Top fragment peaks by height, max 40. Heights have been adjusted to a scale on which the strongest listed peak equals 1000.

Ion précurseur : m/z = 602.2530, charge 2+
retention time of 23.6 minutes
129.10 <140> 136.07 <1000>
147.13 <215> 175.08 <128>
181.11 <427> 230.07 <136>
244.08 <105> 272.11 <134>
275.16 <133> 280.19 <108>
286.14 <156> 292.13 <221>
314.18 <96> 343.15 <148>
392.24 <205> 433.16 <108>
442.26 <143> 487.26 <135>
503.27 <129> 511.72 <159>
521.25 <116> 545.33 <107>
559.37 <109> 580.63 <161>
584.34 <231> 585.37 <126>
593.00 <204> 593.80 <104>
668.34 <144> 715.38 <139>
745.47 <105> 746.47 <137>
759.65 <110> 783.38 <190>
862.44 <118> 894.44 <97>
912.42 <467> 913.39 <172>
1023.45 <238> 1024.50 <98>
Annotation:
912.42 y7
1023.45 y8-NH3
292.13 b2
147.13 y1
392.24 y3
783.38 y6
913.39 y7 isotope
668.34 y5
129.10 y1-H2O
275.16 b2-NH3
503.27 y4-H2O
521.25 y4
1024.50 y8-NH3 isotope
894.44 y7-H2O
Possible peptides:
1. YQEDFENMK | 99%
PTMs: none
Theoretical neutral mass: 1202.4914 Da
Explained intensity: 36%
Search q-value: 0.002
Residues whose order the peaks leave open: Y1-Q2, N7-M8

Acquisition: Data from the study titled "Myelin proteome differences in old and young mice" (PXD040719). The sample comes from Mus musculus. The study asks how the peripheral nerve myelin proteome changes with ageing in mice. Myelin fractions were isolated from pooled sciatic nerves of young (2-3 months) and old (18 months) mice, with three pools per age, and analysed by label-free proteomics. Experimental condition: strain: C57BL/6J; material: sciatic nerve myelin fraction (pooled nerves); extract: myelin isolated by sucrose gradient ultracentrifugation. Protein cleavage by trypsin. Recorded with HCD fragmentation (instrument: Orbitrap Fusion Lumos). MS2 resolution: low (0.5 m/z tolerance).